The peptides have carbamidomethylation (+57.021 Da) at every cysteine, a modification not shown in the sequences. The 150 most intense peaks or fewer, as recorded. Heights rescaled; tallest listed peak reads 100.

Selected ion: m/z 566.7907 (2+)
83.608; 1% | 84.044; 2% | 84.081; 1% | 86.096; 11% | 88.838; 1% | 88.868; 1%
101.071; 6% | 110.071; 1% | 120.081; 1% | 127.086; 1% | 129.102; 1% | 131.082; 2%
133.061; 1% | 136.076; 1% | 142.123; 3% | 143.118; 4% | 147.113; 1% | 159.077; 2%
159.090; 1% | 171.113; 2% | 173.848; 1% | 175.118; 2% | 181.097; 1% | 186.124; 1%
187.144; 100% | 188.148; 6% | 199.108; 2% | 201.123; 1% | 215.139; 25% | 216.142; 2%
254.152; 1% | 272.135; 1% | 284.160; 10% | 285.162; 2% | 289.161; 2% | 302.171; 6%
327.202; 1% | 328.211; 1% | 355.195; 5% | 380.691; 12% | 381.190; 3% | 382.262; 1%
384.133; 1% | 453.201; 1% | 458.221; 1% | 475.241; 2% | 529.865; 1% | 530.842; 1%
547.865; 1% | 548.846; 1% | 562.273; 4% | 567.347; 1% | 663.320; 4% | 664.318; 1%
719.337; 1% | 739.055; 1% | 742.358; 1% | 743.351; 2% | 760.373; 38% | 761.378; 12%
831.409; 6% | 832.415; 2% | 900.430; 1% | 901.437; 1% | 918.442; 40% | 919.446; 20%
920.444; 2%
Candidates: {"TISAPTSWGGR": 0.99}
PTMs: none; Formula: C49H77N15O16; Mass error: -0.4 ppm; Matched intensity: 89%; Order not fixed by the main ion series: T1-I2
Annotation: a2 (187.14), y9 (918.44), y7 (760.37), b2 (215.14), y9+i (919.45), y7+i (761.38), y7^2 (380.69), immonium L/I (86.10), b3-H2O (284.16), y8 (831.41), a2+i (188.15), b3 (302.17), b4-H2O (355.20), y6 (663.32), y5 (562.27), y7^2+i (381.19), y7-NH3 (743.35), internal-SA-CO (131.08), y1 (175.12), b3-H2O+i (285.16), y9+2i (920.44), b2+i (216.14), internal-SA (159.08), internal-PT-CO (171.11), internal-PT (199.11), y3 (289.16), y8+i (832.42), y4 (475.24), y9-H2O (900.43), y3-NH3 (272.14), internal-PT-H2O (181.10), y7-H2O (742.36), y9-H2O+i (901.44), internal-IS (201.12), y6+i (664.32), immonium W (159.09)

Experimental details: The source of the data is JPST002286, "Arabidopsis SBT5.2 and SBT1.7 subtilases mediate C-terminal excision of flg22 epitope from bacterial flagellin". Sample conditions: organism: Arabidopsis thaliana; strain: Columbia; material: native 2D gel piece of submerged culture medium; genotype: wild type; medium: B5 liquid medium with 1% sucrose; extract: in-gel Lys-C/trypsin digest. Protein cleavage by trypsin. Which instrument and fragmentation? Q Exactive and HCD.